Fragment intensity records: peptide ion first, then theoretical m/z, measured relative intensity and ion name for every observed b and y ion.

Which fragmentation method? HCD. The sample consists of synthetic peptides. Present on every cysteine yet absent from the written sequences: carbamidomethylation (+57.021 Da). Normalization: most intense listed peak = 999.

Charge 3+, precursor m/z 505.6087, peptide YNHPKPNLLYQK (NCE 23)
[
147.113 | 102 y1
275.171 | 26 y2
278.114 | 282 b2
320.664 | 13 b5++
415.172 | 410 b3
438.253 | 141 y7++
482.754 | 64 b8++
502.300 | 26 y8++
539.296 | 90 b9++
550.827 | 973 y9++
551.319 | 653 y4
619.356 | 999 y10++
620.827 | 102 b10++
640.320 | 26 b5
664.403 | 38 y5
676.378 | 77 y11++
684.857 | 102 b11++
875.499 | 154 y7
1003.594 | 26 y8
1100.646 | 13 y9
]

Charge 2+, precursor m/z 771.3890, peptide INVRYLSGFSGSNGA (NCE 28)
[
147.076 | 110 y2
228.134 | 270 b2
261.119 | 320 y3
327.203 | 40 b3
348.151 | 60 y4
405.173 | 150 y5
452.256 | 20 b8++
483.304 | 270 b4
492.205 | 300 y6
525.790 | 60 b9++
569.306 | 90 b10++
597.817 | 80 b11++
639.273 | 40 y7
641.333 | 70 b12++
646.367 | 190 b5
657.826 | 10 y13++
696.295 | 70 y8
698.354 | 60 b13++
726.865 | 390 b14++
759.451 | 839 b6
783.327 | 110 y9
846.483 | 500 b7
896.411 | 30 y10
903.505 | 360 b8
1050.573 | 999 b9
1137.605 | 539 b10
1194.627 | 330 b11
1215.575 | 50 y12
1281.659 | 330 b12
1314.644 | 70 y13
1395.702 | 30 b13
1428.687 | 30 y14
]

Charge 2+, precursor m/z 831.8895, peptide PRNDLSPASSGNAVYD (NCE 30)
[
254.161 | 30 b2
297.108 | 400 y2
396.177 | 30 y3
483.231 | 140 b4
541.765 | 40 b11++
596.315 | 170 b5
598.786 | 420 b12++
634.305 | 999 b13++
683.347 | 430 b6
683.839 | 160 b14++
765.371 | 50 b15++
851.437 | 190 b8
938.469 | 80 b9
980.432 | 60 y10
1025.501 | 60 b10
1082.522 | 70 b11
1196.565 | 80 b12
1267.603 | 190 b13
1366.671 | 180 b14
]

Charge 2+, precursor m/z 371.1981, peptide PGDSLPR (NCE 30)
[
155.081 | 90 b2
175.119 | 110 y1
270.108 | 70 b3
272.172 | 120 y2
357.140 | 20 b4
385.256 | 40 y3
472.288 | 430 y4
587.315 | 230 y5
644.336 | 999 y6
]

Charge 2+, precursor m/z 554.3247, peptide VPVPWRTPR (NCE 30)
[
197.128 | 666 b2
406.730 | 666 y6++
504.791 | 999 y8++
812.453 | 333 y6
]

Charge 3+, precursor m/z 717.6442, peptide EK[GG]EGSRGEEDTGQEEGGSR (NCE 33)
[
175.119 | 40 y1
262.151 | 30 y2
319.172 | 50 y3
372.188 | 100 b2
376.194 | 390 y4
381.672 | 20 y7++
410.183 | 20 y8++
460.707 | 20 y9++
501.230 | 60 b3
505.237 | 410 y5
558.749 | 20 b9++
616.263 | 150 b10++
634.279 | 649 y6
666.787 | 50 b11++
695.297 | 60 b12++
753.824 | 40 y14++
759.327 | 30 b13++
762.338 | 210 y7
797.340 | 80 y15++
819.359 | 490 y8
823.848 | 20 b14++
825.851 | 579 y16++
890.372 | 999 y17++
920.407 | 240 y9
987.449 | 20 b8
1011.441 | 20 y18++
1035.434 | 120 y10
1116.492 | 30 b9
1164.476 | 40 y11
1231.519 | 50 b10
1332.566 | 20 b11
1350.540 | 20 y13
1389.588 | 30 b12
]

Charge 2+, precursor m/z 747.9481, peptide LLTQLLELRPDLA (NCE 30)
[
227.175 | 430 b2
328.223 | 100 b3
415.219 | 180 y4
456.282 | 220 b4
569.366 | 140 b5
571.320 | 320 y5
684.404 | 380 y6
813.446 | 659 y7
926.531 | 999 y8
1039.615 | 679 y9
1080.678 | 190 b9
1167.673 | 240 y10
1268.721 | 400 y11
]

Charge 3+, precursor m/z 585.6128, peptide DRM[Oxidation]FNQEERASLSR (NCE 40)
[
175.119 | 999 y1
262.151 | 139 y2
272.135 | 166 b2
345.206 | 500 y6++
375.235 | 111 y3
409.728 | 971 y7++
419.171 | 83 b3
462.267 | 361 y4
474.249 | 139 y8++
533.304 | 444 y5
538.278 | 166 y9++
595.300 | 194 y10++
668.834 | 416 y11++
]

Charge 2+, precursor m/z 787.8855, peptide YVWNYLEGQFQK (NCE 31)
[
147.113 | 220 y1
263.139 | 529 b2
275.171 | 190 y2
422.240 | 410 y3
449.218 | 150 b3
506.759 | 20 y8++
550.298 | 100 y4
563.261 | 200 b4
607.320 | 929 y5
656.820 | 40 y10++
726.325 | 130 b5
736.362 | 859 y6
849.446 | 999 y7
968.451 | 20 b7
1012.510 | 729 y8
1025.473 | 10 b8
1126.553 | 689 y9
1153.531 | 20 b9
1312.632 | 639 y10
1411.700 | 30 y11
]

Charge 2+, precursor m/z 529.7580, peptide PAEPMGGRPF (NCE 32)
[
169.097 | 519 b2
263.139 | 50 y2
298.140 | 450 b3
332.665 | 40 y6++
381.192 | 170 y7++
395.193 | 10 b4
476.262 | 30 y4
533.283 | 180 y5
664.324 | 130 y6
761.376 | 999 y7
890.419 | 180 y8
961.456 | 170 y9
]